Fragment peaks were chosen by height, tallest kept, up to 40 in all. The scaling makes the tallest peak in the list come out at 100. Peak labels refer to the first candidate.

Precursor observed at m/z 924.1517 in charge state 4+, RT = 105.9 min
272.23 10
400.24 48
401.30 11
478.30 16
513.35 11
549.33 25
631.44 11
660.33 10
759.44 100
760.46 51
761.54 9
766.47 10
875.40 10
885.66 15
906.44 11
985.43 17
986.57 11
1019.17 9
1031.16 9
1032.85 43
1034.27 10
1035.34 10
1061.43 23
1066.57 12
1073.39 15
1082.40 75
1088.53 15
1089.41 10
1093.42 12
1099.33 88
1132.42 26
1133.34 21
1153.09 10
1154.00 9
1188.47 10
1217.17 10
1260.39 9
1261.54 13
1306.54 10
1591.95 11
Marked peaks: 272.23 y2, 400.24 y3, 401.30 y3 iso1, 478.30 b2, 513.35 y4, 549.33 b3, 631.44 b9++, 660.33 y5, 759.44 b5, 760.46 b5 iso1, 766.47 y12++, 985.43 b7, 986.57 b7 iso1, 1032.85 b16++, 1082.40 b17++, 1088.53 y9-H3PO4 or y18++, 1132.42 b18++ or b8, 1153.09 y19++, 1217.17 y20++, 1261.54 b9
Candidates:
  [+229.1629]-TFAPLPEFEQEEDDGEVTEDS[+79.9663]DEDFIQPR 0.55
  [+229.1629]-TFAPLPEFEQEEDDGEVT[+79.9663]EDSDEDFIQPR 0.40
Same sequence; the site is what is uncertain.
From protein: E3 ubiquitin-protein ligase TRIM33 (TRIM33, Q9UPN9)

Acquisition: The sample was prepared from Homo sapiens. Experimental condition: strain: HEK293T; material: cells; extract: phosphopeptide enrichment (Fe-NTA); fraction: 3. Protease for the digest: trypsin. Spectra were acquired by CID fragmentation; the instrument was Orbitrap Fusion Lumos. The fragment scans are low resolution (about ±0.5 m/z).